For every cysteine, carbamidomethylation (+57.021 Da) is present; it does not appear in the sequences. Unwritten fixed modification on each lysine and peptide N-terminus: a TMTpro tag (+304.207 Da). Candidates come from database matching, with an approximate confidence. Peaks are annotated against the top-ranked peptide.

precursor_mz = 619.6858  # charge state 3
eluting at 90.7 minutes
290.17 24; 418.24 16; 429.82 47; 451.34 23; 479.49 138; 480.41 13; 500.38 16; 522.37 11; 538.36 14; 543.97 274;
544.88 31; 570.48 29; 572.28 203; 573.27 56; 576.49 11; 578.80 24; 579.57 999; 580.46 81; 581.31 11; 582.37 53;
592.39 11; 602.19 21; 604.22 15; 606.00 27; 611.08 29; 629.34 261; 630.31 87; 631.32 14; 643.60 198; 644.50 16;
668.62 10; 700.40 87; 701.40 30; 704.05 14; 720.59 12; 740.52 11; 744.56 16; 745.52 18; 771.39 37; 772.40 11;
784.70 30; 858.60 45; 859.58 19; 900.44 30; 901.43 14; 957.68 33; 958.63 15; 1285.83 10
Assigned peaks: 290.17 (y2+ +DR) | 572.28 (y5+ +PGQ) | 629.34 (y6+ +G) | 700.40 (y7+ +A) | 771.39 (y8+ +A) | 900.44 (y9+ +E) | 745.52 (b4+) | 858.60 (b5+ +L) | 429.82 (b5++) | 957.68 (b6+ +V) | 479.49 (b6++) | 543.97 (b7++ +E) | 579.57 (b8++ +A) | 1285.83 (b10+ +AG) | 643.60 (b10++) | 784.70 (b13++ +PGQ) | 570.48 (b8-H2O++) | 606.00 (b9-H2O++) | 573.27 (y5+ 13C) | 630.31 (y6+ 13C) | 701.40 (y7+ 13C) | 772.40 (y8+ 13C) | 859.58 (b5+ 13C) | 901.43 (y9+ 13C) | 958.63 (b6+ 13C)
Candidates, best first: {"IVDLLVEAAGPGQDR": "secure"}
Modified residues: only the fixed ones
Chemical formula: C75[13C]7H138N20[15N]2O26
Error: +1.5 ppm
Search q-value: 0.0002

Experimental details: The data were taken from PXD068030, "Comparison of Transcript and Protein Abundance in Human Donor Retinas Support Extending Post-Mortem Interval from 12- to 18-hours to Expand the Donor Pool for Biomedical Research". Species: Homo sapiens. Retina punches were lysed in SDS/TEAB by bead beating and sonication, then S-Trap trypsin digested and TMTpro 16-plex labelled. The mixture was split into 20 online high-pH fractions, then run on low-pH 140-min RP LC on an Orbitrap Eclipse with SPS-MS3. Experimental condition: material: retina (macular punch inferior to fovea); mixed in multiplex: post-mortem interval 12 h and 18 h, 7 donors; fraction: high pH fraction 29% acetonitrile. The protein sample was treated with trypsin for digestion. Spectra were recorded on Orbitrap Eclipse using CID fragmentation. MS2 resolution: low (0.5 m/z tolerance).